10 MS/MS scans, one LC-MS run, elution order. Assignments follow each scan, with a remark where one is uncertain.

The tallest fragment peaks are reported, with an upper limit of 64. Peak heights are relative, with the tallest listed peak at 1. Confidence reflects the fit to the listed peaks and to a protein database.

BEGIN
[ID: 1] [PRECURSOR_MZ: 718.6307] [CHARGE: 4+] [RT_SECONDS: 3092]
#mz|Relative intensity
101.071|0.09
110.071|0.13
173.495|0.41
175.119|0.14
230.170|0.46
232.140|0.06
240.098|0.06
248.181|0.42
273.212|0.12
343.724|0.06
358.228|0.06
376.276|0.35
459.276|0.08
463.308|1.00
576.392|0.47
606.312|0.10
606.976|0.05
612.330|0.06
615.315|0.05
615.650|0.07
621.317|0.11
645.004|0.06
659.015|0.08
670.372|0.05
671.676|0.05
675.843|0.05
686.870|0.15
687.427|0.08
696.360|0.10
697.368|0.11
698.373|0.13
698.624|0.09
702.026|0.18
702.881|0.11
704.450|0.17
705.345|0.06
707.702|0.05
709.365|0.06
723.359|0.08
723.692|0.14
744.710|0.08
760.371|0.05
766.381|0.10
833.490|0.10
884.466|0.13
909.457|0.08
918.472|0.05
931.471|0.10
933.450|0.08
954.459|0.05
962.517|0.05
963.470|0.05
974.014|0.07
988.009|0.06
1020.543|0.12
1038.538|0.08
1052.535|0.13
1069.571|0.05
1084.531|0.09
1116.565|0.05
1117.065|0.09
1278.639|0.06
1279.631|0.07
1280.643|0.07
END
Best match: [TMT6plex]-QTM[Oxidation]QVDEH[Carbamidomethyl]ARPQTTLEQLSK[TMT6plex] (likely, 70%)
Peak annotations:
101.07,immonium Q
110.07,immonium H
230.17,cleaved tag
343.72,y4-18(2+)
358.23,b1
376.28,y1
459.28,b2
463.31,y2
576.39,y3
606.31,b3
670.37,b4-64
687.43,y4-17
704.45,y4
723.36,b16(3+)
723.69,b16(3+) M+1
833.49,y5
884.47,b6-64
954.46,b14-18(2+)
962.52,y14(2+)
963.47,b14(2+)
1069.57,y16(2+)
1084.53,b16(2+)

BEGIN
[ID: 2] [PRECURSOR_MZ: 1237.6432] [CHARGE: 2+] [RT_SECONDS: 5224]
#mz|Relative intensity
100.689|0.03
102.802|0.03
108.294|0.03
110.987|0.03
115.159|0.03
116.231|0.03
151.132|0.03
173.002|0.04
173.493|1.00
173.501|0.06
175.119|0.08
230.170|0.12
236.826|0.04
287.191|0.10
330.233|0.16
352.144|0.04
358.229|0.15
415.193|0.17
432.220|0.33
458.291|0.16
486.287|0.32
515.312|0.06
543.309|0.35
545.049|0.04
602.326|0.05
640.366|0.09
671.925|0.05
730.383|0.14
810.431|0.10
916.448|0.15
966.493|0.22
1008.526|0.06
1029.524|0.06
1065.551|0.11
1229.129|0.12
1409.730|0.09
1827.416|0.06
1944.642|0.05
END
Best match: [TMT6plex]-GAQGPP[Oxidation]GPTGPP[Oxidation]GLIGEQGIP[Oxidation]GSR (likely, 70%)
Peak annotations:
175.12,y1
230.17,cleaved tag
287.19,b1
330.23,a2
358.23,b2
415.19,y4-17
432.22,y4
458.29,a3
486.29,b3
515.31,a4
543.31,b4
602.33,y6
640.37,b5
730.38,y7
810.43,b7
916.45,y9
966.49,y20(2+)
1008.53,b9
1029.52,y10
1065.55,b10
1229.13,precursor-17(2+)
1409.73,y14

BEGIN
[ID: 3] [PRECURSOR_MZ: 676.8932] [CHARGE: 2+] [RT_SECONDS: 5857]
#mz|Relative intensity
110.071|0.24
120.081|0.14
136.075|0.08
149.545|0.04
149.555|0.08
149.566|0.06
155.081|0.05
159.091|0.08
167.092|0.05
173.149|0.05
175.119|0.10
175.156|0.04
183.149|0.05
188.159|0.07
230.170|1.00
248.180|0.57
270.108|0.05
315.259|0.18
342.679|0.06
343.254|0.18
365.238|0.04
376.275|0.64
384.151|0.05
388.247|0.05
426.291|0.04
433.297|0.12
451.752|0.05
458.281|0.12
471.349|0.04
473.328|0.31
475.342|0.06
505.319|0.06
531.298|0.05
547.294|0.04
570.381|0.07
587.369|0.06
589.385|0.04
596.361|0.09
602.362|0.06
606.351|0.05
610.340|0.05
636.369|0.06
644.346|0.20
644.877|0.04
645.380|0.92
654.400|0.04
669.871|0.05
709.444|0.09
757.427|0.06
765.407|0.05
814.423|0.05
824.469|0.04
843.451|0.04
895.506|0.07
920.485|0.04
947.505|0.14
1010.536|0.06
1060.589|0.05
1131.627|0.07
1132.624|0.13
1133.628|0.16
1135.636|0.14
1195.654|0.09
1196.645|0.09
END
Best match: [TMT6plex]-IDADIYGK[TMT6plex] (near certain, 99%)
Peak annotations:
136.08,immonium Y
230.17,cleaved tag
315.26,a1
343.25,b1
376.28,y1
433.30,y2
458.28,b2
596.36,y3
644.35,b4
709.44,y4
757.43,b5
824.47,y5
895.51,y6
920.49,b6
1010.54,y7

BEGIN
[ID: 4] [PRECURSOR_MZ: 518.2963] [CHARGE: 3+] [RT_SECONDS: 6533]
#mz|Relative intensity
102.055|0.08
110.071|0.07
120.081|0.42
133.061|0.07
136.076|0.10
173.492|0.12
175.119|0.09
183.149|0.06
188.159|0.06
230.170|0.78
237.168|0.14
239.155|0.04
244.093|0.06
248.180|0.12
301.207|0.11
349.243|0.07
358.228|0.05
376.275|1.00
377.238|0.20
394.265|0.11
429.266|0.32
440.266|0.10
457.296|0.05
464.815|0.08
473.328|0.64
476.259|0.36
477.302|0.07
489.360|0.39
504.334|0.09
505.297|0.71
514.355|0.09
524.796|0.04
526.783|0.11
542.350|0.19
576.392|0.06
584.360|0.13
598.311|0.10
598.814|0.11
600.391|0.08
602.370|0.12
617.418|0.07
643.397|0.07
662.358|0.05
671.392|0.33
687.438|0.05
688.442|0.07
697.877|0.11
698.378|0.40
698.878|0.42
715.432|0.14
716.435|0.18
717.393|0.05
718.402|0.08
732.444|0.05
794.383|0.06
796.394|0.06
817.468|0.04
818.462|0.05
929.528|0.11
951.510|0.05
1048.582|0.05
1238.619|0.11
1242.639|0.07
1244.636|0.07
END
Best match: [TMT6plex]-FQPLVDEPK[TMT6plex] and a sodium ion in place of a proton (+21.982 Da), position not fixed by the fragments (very likely, 90%)
Peak annotations:
102.06,immonium E
120.08,immonium F
230.17,cleaved tag
237.17,y2(2+)
349.24,a1
376.28,y1
377.24,b1
473.33,y2
477.30,a2
505.30,b2
524.80,y7(2+)
584.36,y3-18
602.37,y3
687.44,a4
715.43,b4
951.51,b6
1048.58,y7

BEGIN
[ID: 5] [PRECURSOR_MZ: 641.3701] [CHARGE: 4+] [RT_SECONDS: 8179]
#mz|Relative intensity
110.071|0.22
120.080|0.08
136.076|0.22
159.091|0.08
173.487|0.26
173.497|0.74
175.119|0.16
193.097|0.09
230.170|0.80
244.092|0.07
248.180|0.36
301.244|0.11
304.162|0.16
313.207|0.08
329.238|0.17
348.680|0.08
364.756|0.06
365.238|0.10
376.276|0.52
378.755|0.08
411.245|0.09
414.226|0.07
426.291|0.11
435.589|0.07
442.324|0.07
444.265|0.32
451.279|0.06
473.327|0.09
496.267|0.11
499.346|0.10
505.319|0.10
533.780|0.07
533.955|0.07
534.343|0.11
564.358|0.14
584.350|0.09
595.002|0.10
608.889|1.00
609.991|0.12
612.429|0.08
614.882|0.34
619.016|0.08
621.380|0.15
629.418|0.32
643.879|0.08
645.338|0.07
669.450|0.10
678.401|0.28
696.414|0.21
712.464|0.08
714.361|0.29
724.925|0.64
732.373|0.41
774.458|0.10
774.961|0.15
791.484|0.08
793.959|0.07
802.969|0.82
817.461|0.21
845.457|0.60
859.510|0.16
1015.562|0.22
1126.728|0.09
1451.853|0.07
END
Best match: [TMT6plex]-VN[Deamidated]NSSLIGVGYTQTLRPGVK[TMT6plex] (very likely, 95%)
Peak annotations:
136.08,immonium Y
230.17,cleaved tag
301.24,a1
329.24,b1
376.28,y1
444.27,b2
564.36,y8(2+)
614.88,y9(2+)
629.42,y4
645.34,b4
696.41,y10(2+)
714.36,b5-18
724.93,y11(2+)
732.37,b5
774.46,y12(2+)
774.96,y12(2+) M+1
793.96,y13-18(2+)
802.97,y13(2+)
817.46,a6
845.46,b6
859.51,y14(2+)
1015.56,b8

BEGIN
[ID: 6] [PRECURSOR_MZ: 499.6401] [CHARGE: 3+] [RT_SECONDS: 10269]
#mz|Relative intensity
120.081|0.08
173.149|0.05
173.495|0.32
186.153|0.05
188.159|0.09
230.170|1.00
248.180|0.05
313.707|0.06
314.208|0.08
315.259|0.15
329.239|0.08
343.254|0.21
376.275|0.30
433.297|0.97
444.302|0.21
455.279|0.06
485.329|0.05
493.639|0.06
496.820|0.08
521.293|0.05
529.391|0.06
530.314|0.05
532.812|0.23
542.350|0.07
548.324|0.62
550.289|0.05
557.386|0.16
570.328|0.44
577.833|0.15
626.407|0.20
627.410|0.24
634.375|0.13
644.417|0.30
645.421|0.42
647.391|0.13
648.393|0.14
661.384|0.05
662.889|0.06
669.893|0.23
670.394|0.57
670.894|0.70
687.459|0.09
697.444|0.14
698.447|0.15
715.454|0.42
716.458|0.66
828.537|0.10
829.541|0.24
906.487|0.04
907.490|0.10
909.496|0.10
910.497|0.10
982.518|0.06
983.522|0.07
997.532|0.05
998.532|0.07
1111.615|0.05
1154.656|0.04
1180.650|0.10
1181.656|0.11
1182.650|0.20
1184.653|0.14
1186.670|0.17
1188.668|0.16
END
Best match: [TMT6plex]-LTLSALVDGK[TMT6plex] plus a sodium ion in place of a proton (+21.982 Da), site not determined (very likely, 90%)
Peak annotations:
230.17,cleaved tag
315.26,a1
343.25,b1
376.28,y1
433.30,y2
444.30,b2
493.64,precursor-18(3+)
529.39,a3
557.39,b3
577.83,y9(2+)
626.41,b4-18
644.42,b4
687.46,a5
697.44,b5-18
715.45,b5
828.54,b6
1154.66,y9

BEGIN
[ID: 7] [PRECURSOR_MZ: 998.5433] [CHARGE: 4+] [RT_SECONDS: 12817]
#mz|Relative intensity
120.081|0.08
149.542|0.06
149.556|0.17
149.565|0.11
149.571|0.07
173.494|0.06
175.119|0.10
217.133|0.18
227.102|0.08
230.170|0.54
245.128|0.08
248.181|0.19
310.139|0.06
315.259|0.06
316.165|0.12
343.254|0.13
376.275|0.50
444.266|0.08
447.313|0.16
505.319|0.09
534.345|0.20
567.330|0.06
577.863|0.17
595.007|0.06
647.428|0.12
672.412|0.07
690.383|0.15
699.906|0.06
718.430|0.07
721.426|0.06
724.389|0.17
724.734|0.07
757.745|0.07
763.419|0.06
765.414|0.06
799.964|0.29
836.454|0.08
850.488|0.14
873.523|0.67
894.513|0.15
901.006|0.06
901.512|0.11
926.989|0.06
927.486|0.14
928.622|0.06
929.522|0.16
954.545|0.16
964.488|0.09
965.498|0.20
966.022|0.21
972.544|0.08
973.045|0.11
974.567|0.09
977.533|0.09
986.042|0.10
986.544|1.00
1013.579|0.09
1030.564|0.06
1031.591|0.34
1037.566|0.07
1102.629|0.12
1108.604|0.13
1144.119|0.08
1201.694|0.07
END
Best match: [TMT6plex]-IVEK[TMT6plex]PEPM[Oxidation]TVTTGNPFALEC[Carbamidomethyl]VVAGTPELSAK[TMT6plex] with an M+2 precursor (very likely, 85%) / [TMT6plex]-IVEK[TMT6plex]PEP[Oxidation]MTVTTGNPFALEC[Carbamidomethyl]VVAGTPELSAK[TMT6plex] with an M+2 precursor (long shot, 15%)
Positional isomers that this scan does not fully resolve.
Peak annotations for the first candidate:
120.08,immonium F
217.13,int(PF-28)
227.10,int(PE)
230.17,cleaved tag
245.13,int(PF)
315.26,a1
316.17,int(PFA)
343.25,b1
376.28,y1
447.31,y2
534.35,y3
577.86,b6(2+)
647.43,y4
699.91,b8(2+)
799.96,b10(2+)
850.49,b11(2+)
873.52,y6
901.01,b12(2+)
901.51,b12(2+) M+1
928.62,b4
929.52,b13(2+)
974.57,y7
977.53,b14-18(2+)
986.54,b14(2+)
1013.58,y8-18
1031.59,y8
1102.63,y9
1108.60,b16(2+)
1144.12,b17(2+)
1201.69,y10

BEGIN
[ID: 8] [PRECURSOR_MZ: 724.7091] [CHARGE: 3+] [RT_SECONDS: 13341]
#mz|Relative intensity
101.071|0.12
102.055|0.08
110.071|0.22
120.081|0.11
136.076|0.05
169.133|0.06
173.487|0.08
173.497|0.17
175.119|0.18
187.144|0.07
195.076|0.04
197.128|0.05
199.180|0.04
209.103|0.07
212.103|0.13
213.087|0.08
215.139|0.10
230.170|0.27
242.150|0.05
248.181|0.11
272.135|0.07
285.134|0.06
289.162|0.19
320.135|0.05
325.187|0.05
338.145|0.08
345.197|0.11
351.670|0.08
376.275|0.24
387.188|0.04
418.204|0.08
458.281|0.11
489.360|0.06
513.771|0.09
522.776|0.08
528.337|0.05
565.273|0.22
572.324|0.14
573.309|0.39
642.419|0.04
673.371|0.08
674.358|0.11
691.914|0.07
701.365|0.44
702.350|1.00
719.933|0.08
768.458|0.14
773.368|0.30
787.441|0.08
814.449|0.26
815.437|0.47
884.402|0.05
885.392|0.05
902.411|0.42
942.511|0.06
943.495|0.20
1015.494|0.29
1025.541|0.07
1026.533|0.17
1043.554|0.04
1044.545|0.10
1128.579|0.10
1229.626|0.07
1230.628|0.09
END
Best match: [TMT6plex]-DLN[Deamidated]ELQTLIEAHFENR (likely, 80%) / [TMT6plex]-DLNELQ[Deamidated]TLIEAHFENR (long shot, 20%)
Positional isomers that this scan does not fully resolve.
Peak annotations for the first candidate:
101.07,immonium Q
102.06,immonium E
110.07,immonium H
120.08,immonium F
175.12,y1
187.14,int(TL-28)
197.13,int(TL-18)
209.10,int(AH)
215.14,int(TL)
230.17,cleaved tag
242.15,int(LQ)
272.14,y2-17
285.13,int(HF)
289.16,y2
320.14,int(EAH-18)
338.15,int(EAH)
345.20,b1
351.67,y5(2+)
387.19,y6(2+)
418.20,y3
458.28,b2
565.27,y4
573.31,b3
674.36,a4
702.35,b4
773.37,y6
787.44,a5
815.44,b5
884.40,y7-18
885.39,y7-17
902.41,y7
943.50,b6
1015.49,y8
1026.53,b7-18
1044.55,b7
1128.58,y9
1229.63,y10
1230.63,y10 M+1

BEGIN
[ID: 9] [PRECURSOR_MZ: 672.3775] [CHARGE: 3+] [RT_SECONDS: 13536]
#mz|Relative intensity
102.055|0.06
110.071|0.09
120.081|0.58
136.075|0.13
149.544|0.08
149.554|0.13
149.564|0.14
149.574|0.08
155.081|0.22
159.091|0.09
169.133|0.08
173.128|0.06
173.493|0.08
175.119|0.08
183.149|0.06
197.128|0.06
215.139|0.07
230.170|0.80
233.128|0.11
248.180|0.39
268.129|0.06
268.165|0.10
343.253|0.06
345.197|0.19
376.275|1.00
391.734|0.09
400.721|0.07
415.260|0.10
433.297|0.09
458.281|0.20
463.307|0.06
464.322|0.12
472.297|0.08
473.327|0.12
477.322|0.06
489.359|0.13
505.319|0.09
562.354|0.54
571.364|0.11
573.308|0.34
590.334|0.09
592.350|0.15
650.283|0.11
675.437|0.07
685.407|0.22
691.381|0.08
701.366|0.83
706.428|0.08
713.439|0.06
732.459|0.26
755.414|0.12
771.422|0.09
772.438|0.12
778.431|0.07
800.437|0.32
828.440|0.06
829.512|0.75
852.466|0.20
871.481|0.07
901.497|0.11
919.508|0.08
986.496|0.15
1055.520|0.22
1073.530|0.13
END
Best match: [TMT6plex]-DIDQVADSLPGLWK[TMT6plex] (near certain, 99%)
Peak annotations:
155.08,int(PG)
159.09,immonium W
230.17,cleaved tag
268.17,int(LPG)
345.20,b1
376.28,y1
415.26,y5(2+)
458.28,b2
562.35,y2
573.31,b3
675.44,y3
701.37,b4
732.46,y4
772.44,a5
800.44,b5
829.51,y5
986.50,b7
1055.52,b8-18
1073.53,b8

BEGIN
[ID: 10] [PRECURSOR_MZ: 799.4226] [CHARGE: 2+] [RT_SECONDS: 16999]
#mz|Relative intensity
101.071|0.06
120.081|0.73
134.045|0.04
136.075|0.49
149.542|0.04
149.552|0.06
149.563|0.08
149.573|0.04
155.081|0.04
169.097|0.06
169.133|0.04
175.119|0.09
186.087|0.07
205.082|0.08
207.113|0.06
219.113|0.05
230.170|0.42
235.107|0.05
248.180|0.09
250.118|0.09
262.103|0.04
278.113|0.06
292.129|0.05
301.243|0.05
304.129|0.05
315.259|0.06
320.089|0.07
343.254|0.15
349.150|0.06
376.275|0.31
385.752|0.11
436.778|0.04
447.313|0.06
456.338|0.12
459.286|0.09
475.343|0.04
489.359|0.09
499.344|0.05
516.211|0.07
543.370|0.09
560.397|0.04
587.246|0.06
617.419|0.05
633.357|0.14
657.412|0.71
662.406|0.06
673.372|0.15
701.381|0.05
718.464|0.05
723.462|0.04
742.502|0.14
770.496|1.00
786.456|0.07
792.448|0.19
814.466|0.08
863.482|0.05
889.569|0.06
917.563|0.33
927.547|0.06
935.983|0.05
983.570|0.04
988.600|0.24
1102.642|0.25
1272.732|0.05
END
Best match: [TMT6plex]-LLSNLFANYAGAD (near certain, 99%)
Peak annotations:
120.08,immonium F
134.05,y1
136.08,immonium Y
186.09,int(AN)
205.08,y2
207.11,int(YA-28)
219.11,int(FA)
230.17,cleaved tag
235.11,int(YA)
250.12,int(NY-28)
262.10,y3
278.11,int(NY)
292.13,int(YAG)
315.26,a1
343.25,b1
349.15,int(ANY)
456.34,b2
543.37,b3
657.41,b4
742.50,a5
770.50,b5
889.57,a6
917.56,b6
988.60,b7
1102.64,b8

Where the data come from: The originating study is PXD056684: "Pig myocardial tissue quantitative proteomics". Derived from Sus scrofa domesticus. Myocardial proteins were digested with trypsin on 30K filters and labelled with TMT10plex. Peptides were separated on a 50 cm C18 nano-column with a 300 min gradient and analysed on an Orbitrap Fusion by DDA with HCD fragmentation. The sample: strain: Large White; material: myocardial tissue. The peptides result from digestion with trypsin. Instrument = Orbitrap Fusion; fragmentation = HCD.